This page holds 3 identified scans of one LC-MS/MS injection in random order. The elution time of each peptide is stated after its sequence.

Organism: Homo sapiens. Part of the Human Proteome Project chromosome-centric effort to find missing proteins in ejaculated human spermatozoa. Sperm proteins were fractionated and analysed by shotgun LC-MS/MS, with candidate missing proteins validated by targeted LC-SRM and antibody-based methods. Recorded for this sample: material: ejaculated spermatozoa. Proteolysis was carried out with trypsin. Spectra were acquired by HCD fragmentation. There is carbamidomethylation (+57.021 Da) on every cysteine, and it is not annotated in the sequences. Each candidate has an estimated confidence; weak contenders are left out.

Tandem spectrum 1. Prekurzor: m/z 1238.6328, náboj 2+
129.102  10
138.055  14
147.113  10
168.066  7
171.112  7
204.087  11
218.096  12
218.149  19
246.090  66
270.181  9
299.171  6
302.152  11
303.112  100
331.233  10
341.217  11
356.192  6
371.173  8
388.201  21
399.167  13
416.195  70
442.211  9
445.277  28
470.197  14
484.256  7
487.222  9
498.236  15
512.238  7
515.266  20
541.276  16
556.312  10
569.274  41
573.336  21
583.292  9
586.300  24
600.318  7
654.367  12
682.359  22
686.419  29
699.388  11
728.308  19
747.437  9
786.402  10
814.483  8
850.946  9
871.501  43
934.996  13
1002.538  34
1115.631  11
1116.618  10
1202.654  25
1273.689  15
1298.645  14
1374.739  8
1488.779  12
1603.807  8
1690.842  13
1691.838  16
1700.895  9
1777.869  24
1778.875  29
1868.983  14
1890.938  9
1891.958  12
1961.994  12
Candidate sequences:
1. NMGLVALSSDNTASLMGQLQNIAK: 0.99
Fragment matches:
129.102  10 y1-18
138.055  14 unknown
147.113  10 y1
168.066  7 unknown
171.112  7 int GL
204.087  11 unknown
218.096  12 a2
218.149  19 y2
246.090  66 b2
270.181  9 int GLV
299.171  6 int GQL
302.152  11 int MGL
303.112  100 b3
331.233  10 y3
341.217  11 int GLVA
356.192  6 int LQN
371.173  8 unknown
388.201  21 a4
399.167  13 b4-17
416.195  70 b4
442.211  9 unknown
445.277  28 y4
470.197  14 unknown
484.256  7 unknown
487.222  9 unknown
498.236  15 b5-17
512.238  7 unknown
515.266  20 b5
541.276  16 unknown
556.312  10 y5-17
569.274  41 b6-17
573.336  21 y5
583.292  9 unknown
586.300  24 b6
600.318  7 unknown
654.367  12 unknown
682.359  22 b7-17
686.419  29 y6
699.388  11 b7
728.308  19 unknown
747.437  9 unknown
786.402  10 unknown
814.483  8 y7
850.946  9 unknown
871.501  43 y8
934.996  13 unknown
1002.538  34 y9
1115.631  11 y10
1116.618  10 unknown
1202.654  25 y11
1273.689  15 y12
1298.645  14 unknown
1374.739  8 y13
1488.779  12 y14
1603.807  8 y15
1690.842  13 y16
1691.838  16 y16 iso1
1700.895  9 unknown
1777.869  24 y17
1778.875  29 y17 iso1
1868.983  14 unknown
1890.938  9 unknown
1891.958  12 unknown
1961.994  12 y19
RT: 72.9 min

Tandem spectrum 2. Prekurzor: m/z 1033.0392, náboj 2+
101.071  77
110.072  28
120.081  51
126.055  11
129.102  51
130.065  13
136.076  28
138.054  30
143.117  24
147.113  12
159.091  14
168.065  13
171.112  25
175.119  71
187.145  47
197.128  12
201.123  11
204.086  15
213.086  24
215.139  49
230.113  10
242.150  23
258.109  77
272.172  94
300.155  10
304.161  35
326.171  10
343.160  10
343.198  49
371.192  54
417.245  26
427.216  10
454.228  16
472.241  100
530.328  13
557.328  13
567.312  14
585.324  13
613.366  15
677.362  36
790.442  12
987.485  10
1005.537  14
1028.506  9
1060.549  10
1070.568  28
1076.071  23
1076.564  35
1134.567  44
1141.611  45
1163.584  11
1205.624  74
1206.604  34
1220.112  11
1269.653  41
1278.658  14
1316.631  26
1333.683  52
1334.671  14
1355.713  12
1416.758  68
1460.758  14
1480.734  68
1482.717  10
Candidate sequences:
1. TLQEIFQAENTIM(+15.99)LLER: 0.99
Fragment matches:
101.071  77 immonium Q
110.072  28 unknown
120.081  51 immonium F
126.055  11 unknown
129.102  51 unknown
130.065  13 unknown
136.076  28 unknown
138.054  30 unknown
143.117  24 unknown
147.113  12 unknown
159.091  14 unknown
168.065  13 unknown
171.112  25 unknown
175.119  71 y1
187.145  47 a2
197.128  12 b2-18
201.123  11 unknown
204.086  15 unknown
213.086  24 unknown
215.139  49 b2
230.113  10 int QE-28
242.150  23 int LQ
258.109  77 int QE
272.172  94 unknown
300.155  10 unknown
304.161  35 y2
326.171  10 b3-17
343.160  10 unknown
343.198  49 b3
371.192  54 int LQE
417.245  26 y3
427.216  10 unknown
454.228  16 b4-18
472.241  100 b4
530.328  13 y4
557.328  13 a5
567.312  14 b5-18
585.324  13 b5
613.366  15 y5-64
677.362  36 y5
790.442  12 y6
987.485  10 unknown
1005.537  14 y8
1028.506  9 unknown
1060.549  10 unknown
1070.568  28 unknown
1076.071  23 unknown
1076.564  35 unknown
1134.567  44 y9
1141.611  45 y10-64
1163.584  11 unknown
1205.624  74 y10
1206.604  34 unknown
1220.112  11 unknown
1269.653  41 unknown
1278.658  14 unknown
1316.631  26 y11-17
1333.683  52 y11
1334.671  14 unknown
1355.713  12 unknown
1416.758  68 unknown
1460.758  14 unknown
1480.734  68 y12
1482.717  10 unknown
RT: 72.8 min

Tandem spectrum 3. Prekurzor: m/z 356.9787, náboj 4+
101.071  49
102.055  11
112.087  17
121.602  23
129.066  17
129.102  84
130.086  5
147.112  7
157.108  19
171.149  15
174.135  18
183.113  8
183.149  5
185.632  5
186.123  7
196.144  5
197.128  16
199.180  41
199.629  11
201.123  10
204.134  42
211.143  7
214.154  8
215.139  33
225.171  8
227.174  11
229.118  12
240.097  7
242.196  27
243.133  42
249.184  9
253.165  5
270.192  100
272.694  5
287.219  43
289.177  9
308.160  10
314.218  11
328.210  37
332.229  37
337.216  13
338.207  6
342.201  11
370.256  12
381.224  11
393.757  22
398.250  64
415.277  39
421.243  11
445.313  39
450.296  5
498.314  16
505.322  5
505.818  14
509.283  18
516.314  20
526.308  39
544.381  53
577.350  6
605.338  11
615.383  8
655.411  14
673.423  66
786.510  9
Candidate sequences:
1. RLQQLIEVLKGK: 0.99
Fragment matches:
101.071  49 immonium Q
102.055  11 immonium E
112.087  17 immonium R-17
121.602  23 unknown
129.066  17 unknown
129.102  84 y1-18
130.086  5 y1-17
147.112  7 y1
157.108  19 unknown
171.149  15 unknown
174.135  18 unknown
183.113  8 unknown
183.149  5 unknown
185.632  5 unknown
186.123  7 y2-18
196.144  5 unknown
197.128  16 unknown
199.180  41 int LI-28
199.629  11 b3^2+
201.123  10 int EV-28
204.134  42 y2
211.143  7 unknown
214.154  8 unknown
215.139  33 int IE-28
225.171  8 unknown
227.174  11 int LI
229.118  12 int EV
240.097  7 unknown
242.196  27 a2
243.133  42 int IE
249.184  9 unknown
253.165  5 b2-17
270.192  100 b2
272.694  5 y5^2+
287.219  43 unknown
289.177  9 unknown
308.160  10 unknown
314.218  11 y3-18
328.210  37 y6-18^2+
332.229  37 y3
337.216  13 y6^2+
338.207  6 unknown
342.201  11 int IEV
370.256  12 a3
381.224  11 b3-17
393.757  22 y7^2+
398.250  64 b3
415.277  39 unknown
421.243  11 unknown
445.313  39 y4
450.296  5 y8^2+
498.314  16 a4
505.322  5 y9-18^2+
505.818  14 y9-17^2+
509.283  18 b4-17
516.314  20 unknown
526.308  39 b4
544.381  53 y5
577.350  6 unknown
605.338  11 unknown
615.383  8 unknown
655.411  14 y6-18
673.423  66 y6
786.510  9 y7
RT: 50.7 min